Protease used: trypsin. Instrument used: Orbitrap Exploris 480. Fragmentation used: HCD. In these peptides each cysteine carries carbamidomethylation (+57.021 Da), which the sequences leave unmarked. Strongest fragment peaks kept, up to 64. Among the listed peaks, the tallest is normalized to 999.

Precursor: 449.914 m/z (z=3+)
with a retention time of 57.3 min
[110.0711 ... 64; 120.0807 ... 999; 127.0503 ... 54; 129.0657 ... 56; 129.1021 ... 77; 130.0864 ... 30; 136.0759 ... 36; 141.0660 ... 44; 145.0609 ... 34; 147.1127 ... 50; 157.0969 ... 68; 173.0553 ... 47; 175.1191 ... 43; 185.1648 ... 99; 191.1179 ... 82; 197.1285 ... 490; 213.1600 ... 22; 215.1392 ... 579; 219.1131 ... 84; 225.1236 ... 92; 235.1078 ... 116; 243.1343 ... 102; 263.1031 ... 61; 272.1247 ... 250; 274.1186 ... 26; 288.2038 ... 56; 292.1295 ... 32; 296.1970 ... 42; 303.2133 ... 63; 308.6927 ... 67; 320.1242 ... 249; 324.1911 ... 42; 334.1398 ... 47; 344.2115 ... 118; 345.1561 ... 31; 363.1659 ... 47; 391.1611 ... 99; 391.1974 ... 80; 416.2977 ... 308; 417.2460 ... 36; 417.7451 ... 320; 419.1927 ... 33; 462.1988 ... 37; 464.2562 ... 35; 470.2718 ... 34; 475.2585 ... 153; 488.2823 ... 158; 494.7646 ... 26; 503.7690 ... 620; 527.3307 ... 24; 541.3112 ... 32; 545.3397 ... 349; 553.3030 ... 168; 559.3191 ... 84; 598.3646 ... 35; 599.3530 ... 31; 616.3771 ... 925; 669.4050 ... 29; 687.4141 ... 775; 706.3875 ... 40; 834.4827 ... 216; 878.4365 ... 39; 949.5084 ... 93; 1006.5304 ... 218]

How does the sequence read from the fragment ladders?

The precursor at m/z 449.914 with charge 3+ has a neutral mass of 1346.720 Da.

y ions: C-terminus first, starting mass water plus a proton (19.018):
y1 147.1127: +128.0949 = K
y2 303.2133: +156.1006 = R
y3 416.2977: +113.0844 = L/I
y4 545.3397: +129.0420 = E
y5 616.3771: +71.0374 = A
y6 687.4141: +71.0370 = A
y7 834.4827: +147.0686 = F
y8 949.5084: +115.0257 = D
y9 1006.5304: +57.0220 = G
Final y -> MH+: 341.20 = a stretch of undetermined residues

Reading, N- to C-terminus: {341.20}GDFAAELRK (unresolved stretches are given as masses). Any L could be I.

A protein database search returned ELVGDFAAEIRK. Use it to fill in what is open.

ELV accounts for the 341.20 gap (calc. 341.195).
The whole peptide comes to 1346.719 Da, against 1346.720 measured.

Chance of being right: 99%
Explained peaks: 120.0807 [immonium F]; 129.1021 [y1-H2O]; 130.0864 [y1-NH3]; 145.0609 [int GD-CO]; 147.1127 [y1]; 157.0969 [int VG]; 173.0553 [int GD]; 185.1648 [int LV-CO]; 191.1179 [int FA-CO]; 213.1600 [int LV]; 215.1392 [a2]; 219.1131 [int FA]; 225.1236 [b2-H2O]; 235.1078 [int DF-CO]; 243.1343 [b2]; 263.1031 [int DF]; 272.1247 [int VGD]; 303.2133 [y2]; 308.6927 [y5++]; 320.1242 [int GDF]; 324.1911 [b3-H2O]; 334.1398 [int DFA]; 344.2115 [y6++]; 391.1611 [int GDFA]; 416.2977 [y3]; 417.7451 [y7++]; 419.1927 [int VGDF]; 470.2718 [int AEIR]; 475.2585 [y8++]; 494.7646 [y9-H2O++]; 503.7690 [y9++]; 527.3307 [y4-H2O]; 545.3397 [y4]; 553.3030 [y10++]; 598.3646 [y5-H2O]; 599.3530 [y5-NH3]; 616.3771 [y5]; 669.4050 [y6-H2O]; 687.4141 [y6]; 834.4827 [y7]; 949.5084 [y8]; 1006.5304 [y9]